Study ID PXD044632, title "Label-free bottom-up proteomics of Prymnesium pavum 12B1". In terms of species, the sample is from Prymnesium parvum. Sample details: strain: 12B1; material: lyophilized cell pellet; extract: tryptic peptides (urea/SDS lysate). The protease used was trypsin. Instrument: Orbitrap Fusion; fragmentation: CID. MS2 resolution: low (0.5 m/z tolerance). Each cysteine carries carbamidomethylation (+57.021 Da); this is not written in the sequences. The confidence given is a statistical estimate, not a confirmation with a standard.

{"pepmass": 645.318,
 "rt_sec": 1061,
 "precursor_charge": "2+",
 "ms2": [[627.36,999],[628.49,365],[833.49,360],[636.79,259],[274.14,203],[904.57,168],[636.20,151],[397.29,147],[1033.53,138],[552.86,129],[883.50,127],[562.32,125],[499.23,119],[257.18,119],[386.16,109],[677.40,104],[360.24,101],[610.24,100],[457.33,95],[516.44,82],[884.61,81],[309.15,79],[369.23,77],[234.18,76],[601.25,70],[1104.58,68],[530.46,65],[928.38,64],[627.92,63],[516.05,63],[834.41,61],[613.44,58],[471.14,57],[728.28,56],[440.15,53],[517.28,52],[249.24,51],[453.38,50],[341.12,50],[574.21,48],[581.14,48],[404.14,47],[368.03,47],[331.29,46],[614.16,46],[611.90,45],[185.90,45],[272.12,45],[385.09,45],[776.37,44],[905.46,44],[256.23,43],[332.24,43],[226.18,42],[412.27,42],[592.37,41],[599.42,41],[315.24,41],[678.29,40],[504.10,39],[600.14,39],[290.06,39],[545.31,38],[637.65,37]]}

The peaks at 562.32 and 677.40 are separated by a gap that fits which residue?
The interval measures 115.08 and matches aspartate (D), residue mass 115.03.

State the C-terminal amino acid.
Lysine, i.e. K.

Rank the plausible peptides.
NAAEAGVDEASKK (near certain)

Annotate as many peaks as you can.
m/z 562.32: y5
m/z 677.40: y6
m/z 776.37: y7
m/z 833.49: y8
m/z 904.57: y9
m/z 1033.53: y10
m/z 1104.58: y11
m/z 552.86: y11^2+
m/z 257.18: b3
m/z 386.16: b4
m/z 457.33: b5
m/z 613.44: b7
m/z 728.28: b8
m/z 928.38: b10
m/z 545.31: y5-17
m/z 369.23: b4-17
m/z 440.15: b5-17
m/z 636.20: prec-18^2+
m/z 678.29: y6 isotope
m/z 834.41: y8 isotope
m/z 905.46: y9 isotope

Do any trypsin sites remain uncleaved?
1, after K12.

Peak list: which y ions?
y5, y6, y7, y8, y9, y10 and y11.